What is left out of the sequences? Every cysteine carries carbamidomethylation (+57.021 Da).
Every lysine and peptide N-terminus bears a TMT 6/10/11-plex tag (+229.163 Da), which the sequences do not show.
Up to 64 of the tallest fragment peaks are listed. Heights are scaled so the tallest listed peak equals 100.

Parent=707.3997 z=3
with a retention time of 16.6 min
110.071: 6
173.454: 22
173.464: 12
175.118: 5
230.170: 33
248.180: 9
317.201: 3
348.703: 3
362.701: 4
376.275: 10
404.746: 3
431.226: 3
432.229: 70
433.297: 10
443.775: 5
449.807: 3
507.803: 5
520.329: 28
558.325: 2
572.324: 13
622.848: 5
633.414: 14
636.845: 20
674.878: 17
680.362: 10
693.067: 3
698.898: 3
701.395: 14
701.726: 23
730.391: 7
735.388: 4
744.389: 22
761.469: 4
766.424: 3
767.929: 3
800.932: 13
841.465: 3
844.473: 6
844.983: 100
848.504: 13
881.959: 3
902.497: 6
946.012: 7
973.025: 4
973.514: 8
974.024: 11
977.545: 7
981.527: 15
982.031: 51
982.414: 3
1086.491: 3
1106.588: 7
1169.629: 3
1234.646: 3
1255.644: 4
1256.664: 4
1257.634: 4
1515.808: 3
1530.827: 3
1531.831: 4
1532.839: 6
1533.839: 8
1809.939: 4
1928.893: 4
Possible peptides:
#1 SDPKQEESQISGK (99%)
Modifications: only the fixed ones | Elemental formula: C82[13C]12H157N20[15N]3O31 | Mass error: +2.0 ppm | Protein: Sperm surface protein Sp17 (SPA17, Q15506) | Species: Homo sapiens | Neutral mass: 2119.177 Da
Identified fragments:
110.071: 6 <unassigned>
173.454: 22 <unassigned>
173.464: 12 <unassigned>
175.118: 5 <unassigned>
230.170: 33 <tag ion>
248.180: 9 <unassigned>
317.201: 3 <b1+>
348.703: 3 <unassigned>
362.701: 4 <unassigned>
376.275: 10 <y1+>
404.746: 3 <unassigned>
431.226: 3 <unassigned>
432.229: 70 <b2+>
433.297: 10 <y2+>
443.775: 5 <b4++>
449.807: 3 <unassigned>
507.803: 5 <b5++>
520.329: 28 <y3+>
558.325: 2 <unassigned>
572.324: 13 <b6++>
622.848: 5 <unassigned>
633.414: 14 <y4+>
636.845: 20 <b7++>
674.878: 17 <unassigned>
680.362: 10 <b8++>
693.067: 3 <unassigned>
698.898: 3 <unassigned>
701.395: 14 <p-H2O+++>
701.726: 23 <p-NH3+++>
730.391: 7 <unassigned>
735.388: 4 <b9-H2O++>
744.389: 22 <b9++>
761.469: 4 <y5+>
766.424: 3 <unassigned>
767.929: 3 <unassigned>
800.932: 13 <b10++>
841.465: 3 <int. PKQEE>
844.473: 6 <unassigned>
844.983: 100 <y11++>
848.504: 13 <y6+>
881.959: 3 <unassigned>
902.497: 6 <y12++>
946.012: 7 <unassigned>
973.025: 4 <unassigned>
973.514: 8 <unassigned>
974.024: 11 <unassigned>
977.545: 7 <y7+>
981.527: 15 <unassigned>
982.031: 51 <unassigned>
982.414: 3 <unassigned>
1086.491: 3 <unassigned>
1106.588: 7 <y8+>
1169.629: 3 <unassigned>
1234.646: 3 <y9+>
1255.644: 4 <unassigned>
1256.664: 4 <unassigned>
1257.634: 4 <unassigned>
1515.808: 3 <unassigned>
1530.827: 3 <unassigned>
1531.831: 4 <unassigned>
1532.839: 6 <unassigned>
1533.839: 8 <unassigned>
1809.939: 4 <unassigned>
1928.893: 4 <unassigned>

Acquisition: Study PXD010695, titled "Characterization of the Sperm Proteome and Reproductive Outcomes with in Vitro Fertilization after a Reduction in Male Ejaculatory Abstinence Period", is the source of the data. The analysed material came from Homo sapiens. Sample conditions: material: sperm from semen; clinical group: normal. Enzyme: trypsin. The instrument in this experiment was Orbitrap Fusion; ions were fragmented by HCD.